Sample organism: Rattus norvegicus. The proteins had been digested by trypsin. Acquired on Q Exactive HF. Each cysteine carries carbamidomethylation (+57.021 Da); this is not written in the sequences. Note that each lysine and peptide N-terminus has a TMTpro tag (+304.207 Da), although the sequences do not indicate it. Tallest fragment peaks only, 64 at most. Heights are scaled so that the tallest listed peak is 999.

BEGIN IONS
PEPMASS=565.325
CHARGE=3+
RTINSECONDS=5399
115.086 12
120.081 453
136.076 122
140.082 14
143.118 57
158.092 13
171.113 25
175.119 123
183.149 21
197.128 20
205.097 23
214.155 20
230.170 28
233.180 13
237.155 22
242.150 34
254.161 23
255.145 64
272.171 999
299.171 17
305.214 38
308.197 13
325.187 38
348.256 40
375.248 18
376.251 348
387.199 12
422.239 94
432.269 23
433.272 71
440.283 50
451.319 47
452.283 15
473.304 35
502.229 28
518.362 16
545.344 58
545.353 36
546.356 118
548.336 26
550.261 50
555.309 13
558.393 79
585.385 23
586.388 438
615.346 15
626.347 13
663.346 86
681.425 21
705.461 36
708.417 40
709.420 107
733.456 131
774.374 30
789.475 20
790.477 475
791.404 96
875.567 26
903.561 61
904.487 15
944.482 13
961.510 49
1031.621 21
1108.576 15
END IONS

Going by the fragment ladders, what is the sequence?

Taking the precursor at m/z 565.325 with its charge of 3+, we get a neutral mass of 1692.953 Da.

y ions, from the C-terminus, starting at water plus a proton (19.018):
y1 175.119: +156.101 = R
y2 272.171: +97.052 = P
y3 387.199: +115.028 = D
y4 550.261: +163.062 = Y
y5 663.346: +113.085 = L/I
y6 791.404: +128.058 = Q
y7 904.487: +113.083 = L/I
y8 961.510: +57.023 = G
y9 1108.576: +147.066 = F
The gap from the last y ion to the whole peptide (MH+) is 585.38, which corresponds to an unread stretch

b-ion series, N-terminus onward, starting at 1.007 (a proton):
b1 376.251: +375.244 = A with the terminal +304.21
b2 473.304: +97.053 = P
b3 586.388: +113.084 = L/I
b4 733.456: +147.068 = F
b5 790.477: +57.021 = G
b6 903.561: +113.084 = L/I
b7 1031.621: +128.060 = Q

Spectrum assigned to APLFGLQIYDPR (calc. 1692.952 Da). The ladders do not distinguish L from I.

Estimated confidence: 99%
Fragment annotation: 120.081 (immonium F), 136.076 (immonium Y), 143.118 (GL-CO internal), 158.092 (y1-NH3), 171.113 (GL internal), 175.119 (y1), 205.097 (FG internal), 214.155 (LQ-CO internal), 242.150 (LQ internal), 254.161 (y2-H2O), 255.145 (y2-NH3), 272.171 (y2), 299.171 (GLQ internal), 305.214 (intact tag), 348.256 (a1), 376.251 (b1), 387.199 (y3), 473.304 (b2), 550.261 (y4), 558.393 (a3), 586.388 (b3), 663.346 (y5), 705.461 (a4), 733.456 (b4), 774.374 (y6-NH3), 790.477 (b5), 791.404 (y6), 875.567 (a6), 903.561 (b6), 904.487 (y7), 944.482 (y8-NH3), 961.510 (y8), 1031.621 (b7), 1108.576 (y9)